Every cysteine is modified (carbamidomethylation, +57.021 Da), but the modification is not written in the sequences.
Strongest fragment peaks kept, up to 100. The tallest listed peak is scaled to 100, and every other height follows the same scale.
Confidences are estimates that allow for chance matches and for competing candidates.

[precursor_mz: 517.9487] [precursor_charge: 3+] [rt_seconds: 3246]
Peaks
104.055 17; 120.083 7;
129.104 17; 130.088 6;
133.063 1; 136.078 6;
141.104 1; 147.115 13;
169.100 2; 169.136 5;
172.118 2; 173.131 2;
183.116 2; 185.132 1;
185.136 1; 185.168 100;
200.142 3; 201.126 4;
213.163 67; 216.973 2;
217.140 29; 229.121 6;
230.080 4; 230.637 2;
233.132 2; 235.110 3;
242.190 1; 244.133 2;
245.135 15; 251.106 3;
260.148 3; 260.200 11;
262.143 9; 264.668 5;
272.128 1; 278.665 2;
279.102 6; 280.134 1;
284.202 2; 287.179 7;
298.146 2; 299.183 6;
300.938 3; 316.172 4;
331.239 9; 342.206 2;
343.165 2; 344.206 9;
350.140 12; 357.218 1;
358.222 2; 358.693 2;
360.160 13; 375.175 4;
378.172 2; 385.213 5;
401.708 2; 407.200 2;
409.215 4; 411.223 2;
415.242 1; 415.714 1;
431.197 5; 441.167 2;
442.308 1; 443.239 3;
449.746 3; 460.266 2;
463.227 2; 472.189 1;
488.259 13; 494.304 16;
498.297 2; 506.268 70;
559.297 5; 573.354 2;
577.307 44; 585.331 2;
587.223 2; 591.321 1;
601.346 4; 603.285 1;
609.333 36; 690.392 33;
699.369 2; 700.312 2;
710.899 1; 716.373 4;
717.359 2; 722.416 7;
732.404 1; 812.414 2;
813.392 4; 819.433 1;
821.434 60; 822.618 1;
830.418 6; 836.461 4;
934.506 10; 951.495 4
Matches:
#1 MKDLIDNIDYALK	0.99
Modifications: none
Chemical formula: C69H114N16O22S
Precursor error: +14.7 ppm
Backbone bonds with an ion: 12 of 12
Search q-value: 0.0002
From protein: DUF262 domain-containing protein (CNY62_09885, A0A291KHV5)
Location: 294-306
Taxon: Brochothrix thermosphacta
Order not fixed by the main ion series: none
Peak assignments: 147.115 -> y1, 260.200 -> y2, 331.239 -> y3, 494.304 -> y4, 609.333 -> y5, 722.416 -> y6, 836.461 -> y7, 951.495 -> y8, 710.899 -> y12 2+, 260.148 -> b2, 375.175 -> b3, 488.259 -> b4, 601.346 -> b5, 716.373 -> b6, 358.693 -> b6 2+, 830.418 -> b7, 415.714 -> b7 2+, 129.104 -> y1-H2O, 130.088 -> y1-NH3, 242.190 -> y2-H2O, 591.321 -> y5-H2O, 819.433 -> y7-NH3, 812.414 -> b7-H2O, 813.392 -> b7-NH3, 407.200 -> b7-NH3 2+, 460.266 -> a4, 573.354 -> a5, 342.206 -> int DLI, 343.165 -> int IDN, 350.140 -> int DYA, 357.218 -> int KDL, 463.227 -> int IDYA, 104.055 -> M immonium, 136.078 -> Y immonium
Likely interfering peptide: VLMIAPFDK (2+), giving 213.163 -> b2, 262.143 -> y2, 344.206 -> b3, 409.215 -> y3, 506.268 -> y4, 577.307 -> y5, 690.392 -> y6, 821.434 -> y7

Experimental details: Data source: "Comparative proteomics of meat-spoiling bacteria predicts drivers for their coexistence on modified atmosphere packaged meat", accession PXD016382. Sample details: material: bacterial cells; medium: meat simulation medium; time: exponential growth phase. The protease used was trypsin. Fragment spectra were generated by HCD and measured on Q Exactive HF-X.